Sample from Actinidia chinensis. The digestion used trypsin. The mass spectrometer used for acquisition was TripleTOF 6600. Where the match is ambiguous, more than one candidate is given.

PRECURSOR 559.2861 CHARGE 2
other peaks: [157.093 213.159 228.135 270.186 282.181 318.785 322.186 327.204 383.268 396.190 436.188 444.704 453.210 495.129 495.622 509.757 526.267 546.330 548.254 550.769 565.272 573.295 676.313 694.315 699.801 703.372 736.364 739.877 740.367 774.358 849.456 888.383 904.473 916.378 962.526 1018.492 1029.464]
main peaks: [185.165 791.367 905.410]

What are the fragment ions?
mz,ion
322.186,y2
565.272,y4
694.315,y5
791.367,y6
396.190,y6^2
905.410,y7
453.210,y7^2
1018.492,y8
509.757,y8^2
213.159,b2
327.204,b3
676.313,y5-H2O
888.383,y7-NH3
185.165,a2
550.769,parent-NH3^2
228.135,internal-LN

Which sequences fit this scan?
VLNPENEFR
Probability: 0.99

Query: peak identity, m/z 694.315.
m/z 694.315 is assigned as y5, that is, the last 5 residues (ENEFR), charge 1+.

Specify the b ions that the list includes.
b2 and b3.

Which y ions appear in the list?
y2, y4, y5, y6, y7 and y8.

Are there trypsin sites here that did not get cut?
No, none.